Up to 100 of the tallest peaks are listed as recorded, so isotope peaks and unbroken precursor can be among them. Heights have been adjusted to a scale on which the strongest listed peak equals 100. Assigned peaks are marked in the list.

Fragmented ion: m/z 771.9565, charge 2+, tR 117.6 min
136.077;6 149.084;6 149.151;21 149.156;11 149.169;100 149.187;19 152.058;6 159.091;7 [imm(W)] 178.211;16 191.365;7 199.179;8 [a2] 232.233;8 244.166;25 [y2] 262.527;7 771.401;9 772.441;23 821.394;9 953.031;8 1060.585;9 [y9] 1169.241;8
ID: LLQKGWVDLFVPK (60%)
Observed mass: 1541.898 Da

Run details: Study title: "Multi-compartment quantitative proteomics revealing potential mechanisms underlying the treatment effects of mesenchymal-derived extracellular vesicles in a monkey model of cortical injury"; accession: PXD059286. The biological source of the sample is Macaca mulatta. The sample: material: depleted plasma; health: cortical injury of primary motor cortex; time: 14 days after injury (before second infusion). Enzymatic digestion was performed using trypsin. For these measurements the instrument was Orbitrap Fusion Lumos and fragmentation was done by HCD.